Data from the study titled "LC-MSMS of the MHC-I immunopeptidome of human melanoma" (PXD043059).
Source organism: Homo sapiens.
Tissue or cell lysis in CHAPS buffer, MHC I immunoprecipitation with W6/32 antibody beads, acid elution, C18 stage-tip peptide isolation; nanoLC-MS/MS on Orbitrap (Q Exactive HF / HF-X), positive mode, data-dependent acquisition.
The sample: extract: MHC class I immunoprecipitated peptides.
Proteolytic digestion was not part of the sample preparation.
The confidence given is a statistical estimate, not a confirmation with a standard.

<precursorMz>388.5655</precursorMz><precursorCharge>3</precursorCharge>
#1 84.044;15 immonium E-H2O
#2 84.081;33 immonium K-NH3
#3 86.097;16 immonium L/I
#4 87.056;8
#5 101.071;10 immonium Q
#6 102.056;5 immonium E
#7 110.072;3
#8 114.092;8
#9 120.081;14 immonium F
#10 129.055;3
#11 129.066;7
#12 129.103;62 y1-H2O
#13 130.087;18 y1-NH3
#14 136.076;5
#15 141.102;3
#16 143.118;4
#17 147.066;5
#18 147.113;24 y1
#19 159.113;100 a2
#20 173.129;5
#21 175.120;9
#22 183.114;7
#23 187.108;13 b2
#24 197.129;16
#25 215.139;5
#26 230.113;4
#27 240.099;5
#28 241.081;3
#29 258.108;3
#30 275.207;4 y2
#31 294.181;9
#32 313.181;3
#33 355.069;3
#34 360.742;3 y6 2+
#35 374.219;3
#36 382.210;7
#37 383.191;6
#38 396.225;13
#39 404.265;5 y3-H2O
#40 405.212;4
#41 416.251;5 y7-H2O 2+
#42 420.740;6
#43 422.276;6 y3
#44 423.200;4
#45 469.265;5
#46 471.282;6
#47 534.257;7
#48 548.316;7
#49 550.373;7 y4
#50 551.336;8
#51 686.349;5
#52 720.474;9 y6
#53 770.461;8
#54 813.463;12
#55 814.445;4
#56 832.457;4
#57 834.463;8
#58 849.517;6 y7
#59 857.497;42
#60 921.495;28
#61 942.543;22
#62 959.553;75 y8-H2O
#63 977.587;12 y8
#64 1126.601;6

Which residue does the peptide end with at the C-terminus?
Residue: lysine (K).

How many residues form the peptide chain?
Length: 10 residues.

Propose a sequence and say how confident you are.
SVQEGIKFKK
Estimated confidence: very high

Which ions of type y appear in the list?
y1, y2, y3, y4, y6, y7 and y8.